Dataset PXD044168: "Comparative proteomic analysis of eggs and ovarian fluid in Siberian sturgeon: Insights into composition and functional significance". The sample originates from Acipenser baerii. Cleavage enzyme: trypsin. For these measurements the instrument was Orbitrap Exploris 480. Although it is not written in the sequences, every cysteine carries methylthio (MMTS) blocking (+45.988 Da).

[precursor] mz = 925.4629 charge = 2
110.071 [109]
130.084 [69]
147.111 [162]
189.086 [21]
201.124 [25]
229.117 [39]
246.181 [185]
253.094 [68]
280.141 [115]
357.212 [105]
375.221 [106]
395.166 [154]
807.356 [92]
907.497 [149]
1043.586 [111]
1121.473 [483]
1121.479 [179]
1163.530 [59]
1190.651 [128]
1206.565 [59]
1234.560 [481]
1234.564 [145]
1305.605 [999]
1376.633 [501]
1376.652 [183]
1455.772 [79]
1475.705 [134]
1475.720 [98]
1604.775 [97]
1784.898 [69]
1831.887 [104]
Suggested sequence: AAHDAGHFNAEIAAVEVK
Certainty: firm
Modified residues: none
Chemical formula: C81H124N24O26
Calculated mass: 1848.9119 Da
Error: -0.3 ppm
Explained intensity: 81%
Backbone bonds with an ion: 11 of 17
From protein: 3-ketoacyl-CoA thiolase, mitochondrial isoform X1 (Acaa2, A0AAD8GKL4)
Position in protein: 192-209
Stretches of unproven order: A1-H3, A5-H7, N9-E11
Annotated peaks: 110.07 immonium H, 130.08 y(1)-NH3, 147.11 y(1), 201.12 internal-VE-CO, 229.12 internal-VE, 246.18 y(2), 253.09 internal-HD, 280.14 b(3), 357.21 y(3)-H2O, 375.22 y(3), 395.17 b(4), 807.36 b(8), 1043.59 y(10), 1121.47 b(11), 1190.65 y(11), 1206.57 a(12), 1234.56 b(12), 1305.61 b(13), 1376.63 b(14), 1455.77 y(14), 1475.71 b(15), 1604.78 b(16)